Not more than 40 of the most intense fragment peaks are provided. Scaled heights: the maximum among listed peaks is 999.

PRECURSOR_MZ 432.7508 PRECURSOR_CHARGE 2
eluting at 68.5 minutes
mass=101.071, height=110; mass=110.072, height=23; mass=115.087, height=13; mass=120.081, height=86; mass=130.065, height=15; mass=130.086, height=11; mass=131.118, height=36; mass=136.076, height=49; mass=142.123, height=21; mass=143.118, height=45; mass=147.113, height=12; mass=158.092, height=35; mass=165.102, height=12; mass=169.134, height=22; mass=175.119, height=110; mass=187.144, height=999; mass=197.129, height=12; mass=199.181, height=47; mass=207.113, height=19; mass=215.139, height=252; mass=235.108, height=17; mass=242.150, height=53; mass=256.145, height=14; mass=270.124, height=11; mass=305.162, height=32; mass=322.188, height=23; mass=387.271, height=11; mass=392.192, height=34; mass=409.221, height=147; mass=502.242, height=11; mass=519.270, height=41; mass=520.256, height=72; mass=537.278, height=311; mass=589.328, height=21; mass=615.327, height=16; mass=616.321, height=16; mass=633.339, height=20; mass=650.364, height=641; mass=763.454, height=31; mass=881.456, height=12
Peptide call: TLLQSFR [0.99]
PTMs: none; Elemental formula: C39H65N11O11; Calculated monoisotopic mass: 863.4865 Da; Mass error: +0.6 ppm; Explained intensity: 88%; Bond coverage: 6 of 6; Precursor neutral mass: 863.487 Da
Annotation: 175.119 -> y1 +R, 322.188 -> y2 +F, 409.221 -> y3 +S, 537.278 -> y4 +Q, 650.364 -> y5 +L, 763.454 -> y6 +L, 215.139 -> b2 +TL, 158.092 -> y1-NH3, 305.162 -> y2-NH3, 392.192 -> y3-NH3, 519.270 -> y4-H2O, 520.256 -> y4-NH3, 633.339 -> y5-NH3, 197.129 -> b2-H2O, 187.144 -> a2, 207.113 -> int SF-CO, 235.108 -> int SF, 242.150 -> int LQ, 101.071 -> imm Q, 120.081 -> imm F

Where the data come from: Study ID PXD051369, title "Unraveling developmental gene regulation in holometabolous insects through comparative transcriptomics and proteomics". Taxonomy: Bombyx mori. Experimental condition: material: whole animal; time: egg, freshly laid (white); stage: egg. Proteolysis was carried out with trypsin. Instrument = Orbitrap Exploris 480; fragmentation = HCD.